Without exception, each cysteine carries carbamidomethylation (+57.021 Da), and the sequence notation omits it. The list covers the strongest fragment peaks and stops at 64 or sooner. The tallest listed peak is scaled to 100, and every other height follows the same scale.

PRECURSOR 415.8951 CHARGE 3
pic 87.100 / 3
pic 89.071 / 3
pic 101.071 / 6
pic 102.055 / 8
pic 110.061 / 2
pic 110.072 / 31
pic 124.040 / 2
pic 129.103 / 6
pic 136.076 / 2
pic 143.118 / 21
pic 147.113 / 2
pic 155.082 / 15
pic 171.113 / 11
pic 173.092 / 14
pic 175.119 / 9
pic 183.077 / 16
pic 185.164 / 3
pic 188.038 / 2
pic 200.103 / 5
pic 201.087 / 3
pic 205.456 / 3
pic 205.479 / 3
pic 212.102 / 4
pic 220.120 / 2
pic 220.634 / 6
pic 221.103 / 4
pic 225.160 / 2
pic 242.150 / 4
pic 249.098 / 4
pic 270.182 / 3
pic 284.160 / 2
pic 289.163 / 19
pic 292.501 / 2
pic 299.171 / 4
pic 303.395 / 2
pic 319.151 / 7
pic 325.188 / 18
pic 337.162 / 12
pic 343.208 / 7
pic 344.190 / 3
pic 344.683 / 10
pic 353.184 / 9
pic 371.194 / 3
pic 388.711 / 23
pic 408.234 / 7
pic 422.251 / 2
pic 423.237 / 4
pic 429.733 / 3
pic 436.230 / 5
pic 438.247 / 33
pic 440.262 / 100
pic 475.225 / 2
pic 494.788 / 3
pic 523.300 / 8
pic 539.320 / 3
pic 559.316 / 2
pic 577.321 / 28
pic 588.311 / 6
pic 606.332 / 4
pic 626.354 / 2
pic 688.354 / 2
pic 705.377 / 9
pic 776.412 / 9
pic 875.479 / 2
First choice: EAGLVAQHPPAR
Confidence: 99%
Alternative assignments: none close
Calculated mass: 1244.6626 Da; Error: +0.7 ppm; Taxon: Homo sapiens; Precursor neutral mass: 1244.663 Da
Interpreted peaks: immonium Q at 101.07, a1 at 102.06, immonium H at 110.07, int(GL-CO) at 143.12, int(GL) at 171.11, a2 at 173.09, y1 at 175.12, b2-H2O at 183.08, int(AQ) at 200.10, b2 at 201.09, y4^2 at 220.63, int(AGL) at 242.15, int(GLV) at 270.18, y5^2 at 289.16, int(VAQ) at 299.17, int(AQH) at 337.16, y3 at 343.21, y6-NH3^2 at 344.68, b4-H2O at 353.18, b4 at 371.19, y7^2 at 388.71, y4-H2O at 422.25, y4-NH3 at 423.24, y8-NH3^2 at 429.73, int(VAQH) at 436.23, y8^2 at 438.25, y4 at 440.26, y9^2 at 494.79, y10^2 at 523.30, y5 at 577.32, y6-NH3 at 688.35, y6 at 705.38, y7 at 776.41, y8 at 875.48

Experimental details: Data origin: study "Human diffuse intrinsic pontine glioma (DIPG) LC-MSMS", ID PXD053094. The biological source of the sample is Homo sapiens. Cleaved with trypsin. Data were collected with HCD fragmentation on Q Exactive HF.